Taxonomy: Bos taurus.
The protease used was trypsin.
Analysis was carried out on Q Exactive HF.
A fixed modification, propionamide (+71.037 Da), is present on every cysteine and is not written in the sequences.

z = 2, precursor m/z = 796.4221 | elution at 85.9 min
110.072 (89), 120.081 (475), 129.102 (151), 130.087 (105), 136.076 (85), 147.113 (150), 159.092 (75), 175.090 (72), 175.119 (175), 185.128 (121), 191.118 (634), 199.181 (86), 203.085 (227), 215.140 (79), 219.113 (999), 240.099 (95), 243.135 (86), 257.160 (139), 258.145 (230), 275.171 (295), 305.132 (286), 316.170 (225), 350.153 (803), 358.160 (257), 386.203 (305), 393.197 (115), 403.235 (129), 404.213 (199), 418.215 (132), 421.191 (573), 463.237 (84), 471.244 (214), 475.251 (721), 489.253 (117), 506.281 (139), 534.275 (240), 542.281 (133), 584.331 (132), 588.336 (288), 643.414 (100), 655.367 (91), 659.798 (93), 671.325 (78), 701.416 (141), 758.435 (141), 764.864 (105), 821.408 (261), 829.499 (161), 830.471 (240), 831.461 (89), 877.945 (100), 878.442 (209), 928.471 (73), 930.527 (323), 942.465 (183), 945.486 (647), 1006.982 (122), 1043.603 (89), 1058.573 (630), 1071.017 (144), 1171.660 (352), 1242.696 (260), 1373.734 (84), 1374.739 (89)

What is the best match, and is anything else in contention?
AFMALIDELIAEQK
Reliability: firm, 99%
Next best: none close

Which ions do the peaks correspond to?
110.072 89 unknown
120.081 475 Imm-F
129.102 151 y1-H2O
130.087 105 y1-NH3
136.076 85 unknown
147.113 150 y1
159.092 75 unknown
175.090 72 MA-CO internal
175.119 175 unknown
185.128 121 AL internal
191.118 634 a2
199.181 86 unknown
203.085 227 MA internal
215.140 79 EL-CO internal
219.113 999 b2
240.099 95 unknown
243.135 86 EL internal
257.160 139 y2-H2O
258.145 230 y2-NH3
275.171 295 y2
305.132 286 unknown
316.170 225 MAL internal
350.153 803 b3
358.160 257 IDE internal
386.203 305 y3-H2O
393.197 115 a4
403.235 129 unknown
404.213 199 y3
418.215 132 unknown
421.191 573 b4
463.237 84 FMAL internal
471.244 214 LIDE internal
475.251 721 y4
489.253 117 unknown
506.281 139 a5
534.275 240 b5
542.281 133 unknown
584.331 132 unknown
588.336 288 y5
643.414 100 unknown
655.367 91 unknown
659.798 93 unknown
671.325 78 unknown
701.416 141 y6
758.435 141 unknown
764.864 105 unknown
821.408 261 unknown
829.499 161 unknown
830.471 240 unknown
831.461 89 unknown
877.945 100 unknown
878.442 209 unknown
928.471 73 y8-NH3
930.527 323 unknown
942.465 183 unknown
945.486 647 y8
1006.982 122 unknown
1043.603 89 unknown
1058.573 630 y9
1071.017 144 unknown
1171.660 352 y10
1242.696 260 y11
1373.734 84 y12
1374.739 89 y12 iso1

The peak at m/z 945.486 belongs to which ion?
m/z 945.486 is assigned as y8, that is, the last 8 residues (DELIAEQK), charge 1+.

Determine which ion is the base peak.
m/z 219.113: b2, the first 2 residues (AF), charge 1+.